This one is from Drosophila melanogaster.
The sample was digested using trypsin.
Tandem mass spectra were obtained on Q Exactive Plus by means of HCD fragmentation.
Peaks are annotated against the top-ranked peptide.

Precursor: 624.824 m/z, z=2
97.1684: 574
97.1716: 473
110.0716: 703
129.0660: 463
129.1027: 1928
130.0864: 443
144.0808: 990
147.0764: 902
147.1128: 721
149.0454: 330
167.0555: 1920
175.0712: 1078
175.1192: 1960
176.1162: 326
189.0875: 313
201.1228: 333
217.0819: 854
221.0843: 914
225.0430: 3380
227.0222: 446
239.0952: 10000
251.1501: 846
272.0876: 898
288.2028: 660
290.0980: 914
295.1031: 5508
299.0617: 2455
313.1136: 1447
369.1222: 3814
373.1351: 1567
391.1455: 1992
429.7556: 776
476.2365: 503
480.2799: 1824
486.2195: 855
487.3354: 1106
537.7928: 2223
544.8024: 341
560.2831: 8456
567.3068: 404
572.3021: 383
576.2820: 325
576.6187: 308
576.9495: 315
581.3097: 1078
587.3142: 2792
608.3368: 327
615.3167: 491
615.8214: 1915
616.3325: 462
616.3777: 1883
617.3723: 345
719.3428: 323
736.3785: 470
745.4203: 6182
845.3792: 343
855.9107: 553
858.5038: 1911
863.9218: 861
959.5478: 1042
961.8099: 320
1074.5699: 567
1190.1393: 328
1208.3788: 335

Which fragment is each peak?
y(1) +R	175.1192
y(2) +I	288.2028
y(4) +AK	487.3354
y(5) +E	616.3777
y(6) +E	745.4203
y(7) +I	858.5038
y(7)^2+	429.7556
y(8) +T	959.5478
y(8)^2+	480.2799
y(9) +D	1074.5699
y(9)^2+	537.7928
y(10)^2+ +S	581.3097
b(2) +SS	175.0712
b(3) +D	290.0980
b(4) +T	391.1455
y(10)-H2O^2+	572.3021
b(3)-H2O	272.0876
b(4)-H2O	373.1351
b(5)-H2O	486.2195
a(2)	147.0764
p-H2O^2+	615.8214

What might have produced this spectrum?
SSDTIEEAKIR
Probability correct: 99%

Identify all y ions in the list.
y1, y2, y4, y5, y6, y7, y8, y9 and y10.

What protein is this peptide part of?
Puromycin-sensitive aminopeptidase (Psa-RC, E8NH92), residues 881 to 891 (other genes whose proteins hold it: 3).

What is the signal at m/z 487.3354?
Peak at m/z 487.3354, assigned y(4): the last 4 residues (AKIR), charge 1+.